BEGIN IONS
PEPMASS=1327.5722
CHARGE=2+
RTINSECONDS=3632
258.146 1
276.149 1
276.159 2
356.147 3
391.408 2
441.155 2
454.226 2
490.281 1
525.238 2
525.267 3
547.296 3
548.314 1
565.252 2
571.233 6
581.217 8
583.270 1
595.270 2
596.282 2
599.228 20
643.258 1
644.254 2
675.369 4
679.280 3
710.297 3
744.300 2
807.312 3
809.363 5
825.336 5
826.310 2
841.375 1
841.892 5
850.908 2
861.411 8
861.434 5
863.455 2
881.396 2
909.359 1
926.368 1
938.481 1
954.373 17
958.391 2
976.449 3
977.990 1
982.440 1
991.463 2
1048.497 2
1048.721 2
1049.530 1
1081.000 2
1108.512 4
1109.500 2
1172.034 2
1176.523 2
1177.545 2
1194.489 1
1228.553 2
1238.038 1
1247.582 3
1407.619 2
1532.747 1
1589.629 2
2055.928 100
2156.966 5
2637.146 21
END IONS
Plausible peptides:
#1 [Gln->pyro-Glu]-QAEEGTPEEPAADVAEADGEQGTLEK | 90%
Monoisotopic mass: 2653.1515 Da | Explained intensity: 66% | Bonds covered: 13 of 25 | Measured neutral mass: 2653.130 Da | Residues whose order the peaks leave open: Q1-E3, P7-E8, P10-V14, E16-A17, G19-E20, Q21-G22, T23-L24, E25-K26
Annotation: 276.16 y(2), 490.28 y(4), 675.37 y(6), 861.43 y(8), 976.45 y(9), 1176.52 y(11), 1247.58 y(12), 850.91 y(17) 2+, 2055.93 y(20), 2156.97 y(21), 1172.03 y(23) 2+, 441.16 b(4), 599.23 b(6), 825.34 b(8), 954.37 b(9), 1407.62 b(14), 258.15 y(2)-H2O, 841.89 y(17)-H2O 2+, 581.22 b(6)-H2O, 807.31 b(8)-H2O, 1589.63 b(16)-H2O, 356.15 internal-PEE, 525.27 internal-PAADVA, 595.27 internal-PEEPAA

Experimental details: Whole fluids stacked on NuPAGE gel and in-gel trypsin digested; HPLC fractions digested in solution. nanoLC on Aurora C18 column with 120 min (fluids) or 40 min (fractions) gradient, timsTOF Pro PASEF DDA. Peptides were generated by digestion with trypsin. Instrument for these spectra: timsTOF Pro.